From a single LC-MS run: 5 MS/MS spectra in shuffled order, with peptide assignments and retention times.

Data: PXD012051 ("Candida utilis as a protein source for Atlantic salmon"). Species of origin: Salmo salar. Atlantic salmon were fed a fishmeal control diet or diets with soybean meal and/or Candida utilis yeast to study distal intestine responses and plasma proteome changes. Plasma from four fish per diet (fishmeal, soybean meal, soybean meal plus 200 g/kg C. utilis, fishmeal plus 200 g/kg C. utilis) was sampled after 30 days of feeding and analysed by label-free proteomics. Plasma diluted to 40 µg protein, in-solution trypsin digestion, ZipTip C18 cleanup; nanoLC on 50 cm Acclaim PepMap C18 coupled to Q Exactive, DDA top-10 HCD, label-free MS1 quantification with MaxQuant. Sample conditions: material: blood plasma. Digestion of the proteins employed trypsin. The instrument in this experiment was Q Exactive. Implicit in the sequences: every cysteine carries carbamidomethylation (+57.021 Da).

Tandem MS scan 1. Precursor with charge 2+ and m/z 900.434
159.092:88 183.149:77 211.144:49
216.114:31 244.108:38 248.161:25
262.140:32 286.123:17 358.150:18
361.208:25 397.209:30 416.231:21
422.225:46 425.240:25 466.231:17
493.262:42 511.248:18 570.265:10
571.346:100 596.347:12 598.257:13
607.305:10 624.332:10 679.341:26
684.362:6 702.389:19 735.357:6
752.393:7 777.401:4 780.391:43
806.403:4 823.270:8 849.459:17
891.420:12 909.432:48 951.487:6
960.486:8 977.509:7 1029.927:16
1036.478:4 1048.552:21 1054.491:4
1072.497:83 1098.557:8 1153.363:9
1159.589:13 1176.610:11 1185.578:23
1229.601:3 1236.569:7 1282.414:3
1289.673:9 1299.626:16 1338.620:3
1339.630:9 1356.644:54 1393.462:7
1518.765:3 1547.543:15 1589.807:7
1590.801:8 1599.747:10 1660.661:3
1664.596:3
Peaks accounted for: y2 (248.161) | y4 (422.225) | y5 (493.262) | y6 (679.341) | y7 (780.391) | y8 (909.432) | y9 (1072.497) | y10 (1185.578) | y11 (1299.626) | y12 (1356.644) | y14 (1599.747) | y9-H2O (1054.491) | b6-NH3 (598.257) | internal GW-CO (216.114) | internal GW (244.108) | internal WGN (358.150) | immonium W (159.092)
Leading candidate: VTGWGNLYETWASSTK
Confidence: confident
Other candidates: none in contention
tR = 107.9 min

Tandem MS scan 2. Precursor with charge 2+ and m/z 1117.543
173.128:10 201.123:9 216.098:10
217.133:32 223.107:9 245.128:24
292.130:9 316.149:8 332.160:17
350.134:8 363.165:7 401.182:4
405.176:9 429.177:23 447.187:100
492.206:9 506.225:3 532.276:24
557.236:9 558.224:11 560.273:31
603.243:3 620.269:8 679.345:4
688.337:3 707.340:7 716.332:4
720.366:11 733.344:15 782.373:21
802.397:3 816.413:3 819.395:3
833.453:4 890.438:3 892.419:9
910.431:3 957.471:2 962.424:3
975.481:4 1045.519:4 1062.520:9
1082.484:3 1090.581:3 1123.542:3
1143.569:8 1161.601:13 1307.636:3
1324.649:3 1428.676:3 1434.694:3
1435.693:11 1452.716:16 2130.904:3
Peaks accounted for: y2 (223.107) | y7 (782.373) | y8 (910.431) | b2 (216.098) | b3 (363.165) | b4 (492.206) | b5 (620.269) | b6 (733.344) | b8 (975.481) | b9 (1062.520) | b10 (1161.601) | b11 (1324.649) | b12 (1452.716) | b15++ (892.419) | b5-NH3 (603.243) | b6-NH3 (716.332) | b8-H2O (957.471) | b10-H2O (1143.569) | b11-NH3 (1307.636) | b12-H2O (1434.694) | b12-NH3 (1435.693) | internal SDI (316.149) | internal PFS (332.160) | internal FSD (350.134) | internal FEQ (405.176) | internal PFSD (447.187) | internal TFEQ (506.225) | internal PFSDI (560.273) | internal PFSDIF (707.340)
Leading candidate: NTFEQLKNSVYQPFSDIFG
Confidence: confident
Other candidates: none in contention
tR = 131.9 min

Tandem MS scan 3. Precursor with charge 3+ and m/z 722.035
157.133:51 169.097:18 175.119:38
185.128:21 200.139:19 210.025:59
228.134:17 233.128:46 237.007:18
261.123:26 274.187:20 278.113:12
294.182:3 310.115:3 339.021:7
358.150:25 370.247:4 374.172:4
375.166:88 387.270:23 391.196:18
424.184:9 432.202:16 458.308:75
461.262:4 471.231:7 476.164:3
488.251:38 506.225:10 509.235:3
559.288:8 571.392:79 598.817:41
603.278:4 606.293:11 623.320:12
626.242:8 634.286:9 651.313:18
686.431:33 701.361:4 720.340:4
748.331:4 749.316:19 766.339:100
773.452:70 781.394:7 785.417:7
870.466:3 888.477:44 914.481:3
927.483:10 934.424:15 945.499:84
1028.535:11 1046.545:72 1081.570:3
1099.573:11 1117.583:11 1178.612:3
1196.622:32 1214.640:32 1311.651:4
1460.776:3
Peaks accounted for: y1 (175.119) | y2 (274.187) | y3 (387.270) | y4 (458.308) | y5 (571.392) | y7 (773.452) | y8 (888.477) | y9 (945.499) | y10 (1046.545) | y11 (1117.583) | y12 (1214.640) | b2 (185.128) | b5 (559.288) | y3-NH3 (370.247) | y8-H2O (870.466) | y9-H2O (927.483) | y10-H2O (1028.535) | y11-H2O (1099.573) | y12-H2O (1196.622) | y12-H2O++ (598.817) | y13-H2O (1311.651) | a2 (157.133) | internal PA (169.097) | internal NL-CO (200.139) | internal NL (228.134) | internal PY-CO (233.128) | internal PY (261.123) | internal YN (278.113) | internal PYN (375.166) | internal YNL (391.196) | internal IPYN (488.251) | internal NLYD (506.225) | internal PYNLY (651.313) | internal PYNLYD (766.339)
Leading candidate: AIPYNLYDPATGDSDIALVR
Confidence: confident
Other candidates: none in contention
tR = 109.4 min

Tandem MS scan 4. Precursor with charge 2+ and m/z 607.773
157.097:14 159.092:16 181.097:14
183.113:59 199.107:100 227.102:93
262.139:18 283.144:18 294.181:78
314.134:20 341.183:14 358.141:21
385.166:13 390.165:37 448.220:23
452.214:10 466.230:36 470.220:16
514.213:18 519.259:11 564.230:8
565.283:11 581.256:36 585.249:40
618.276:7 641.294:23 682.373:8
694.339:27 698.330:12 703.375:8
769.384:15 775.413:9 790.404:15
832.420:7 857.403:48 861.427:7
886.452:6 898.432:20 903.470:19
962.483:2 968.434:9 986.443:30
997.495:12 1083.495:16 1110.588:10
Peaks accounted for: y2 (294.181) | y4 (466.230) | y5 (581.256) | y6 (694.339) | y7 (857.403) | y8 (986.443) | y9 (1083.495) | b3 (358.141) | y4-H2O (448.220) | y5-NH3 (564.230) | y8-H2O (968.434) | internal PEY (390.165) | internal PEYID (618.276)
Leading candidate: MPEYIDGDFK
Confidence: confident
Other candidates: none in contention
tR = 71.5 min

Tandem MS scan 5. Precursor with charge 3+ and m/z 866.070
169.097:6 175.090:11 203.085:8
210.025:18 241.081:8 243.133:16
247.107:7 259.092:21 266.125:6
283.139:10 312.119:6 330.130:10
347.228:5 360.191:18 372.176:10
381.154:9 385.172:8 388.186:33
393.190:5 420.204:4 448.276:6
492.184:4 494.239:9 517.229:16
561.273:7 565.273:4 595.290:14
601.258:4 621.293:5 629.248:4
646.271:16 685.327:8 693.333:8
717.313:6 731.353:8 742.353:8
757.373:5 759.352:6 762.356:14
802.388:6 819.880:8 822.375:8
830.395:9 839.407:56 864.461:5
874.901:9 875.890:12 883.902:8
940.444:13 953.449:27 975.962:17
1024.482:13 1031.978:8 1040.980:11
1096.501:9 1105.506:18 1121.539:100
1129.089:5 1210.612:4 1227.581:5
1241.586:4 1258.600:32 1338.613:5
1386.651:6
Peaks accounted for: y3 (393.190) | y4 (494.239) | y5 (595.290) | y6 (742.353) | y7 (839.407) | y7++ (420.204) | y8 (953.449) | y9 (1024.482) | y10 (1121.539) | y10++ (561.273) | y11 (1258.600) | y12 (1386.651) | y13++ (762.356) | y14++ (819.880) | y15++ (883.902) | y16++ (940.444) | y17++ (975.962) | b3 (388.186) | b4 (517.229) | b5 (646.271) | b6 (717.313) | b7 (830.395) | b14++ (822.375) | y11-NH3++ (621.293) | y12-NH3++ (685.327) | y15-H2O++ (874.901) | y18-NH3++ (1031.978) | y19-NH3++ (1096.501) | b5-NH3 (629.248) | a2 (247.107) | a3 (360.191) | internal PA (169.097) | internal EE-H2O (241.081) | internal IE (243.133) | internal EE (259.092) | internal HQ (266.125) | internal PAN (283.139) | internal EEA-H2O (312.119) | internal EEA (330.130) | internal IEE (372.176) | internal QDH (381.154)
Leading candidate: (-17.03)-QYIEEALQDHQHPANPFTTMSR
Confidence: confident
Other candidates: none in contention
tR = 95.7 min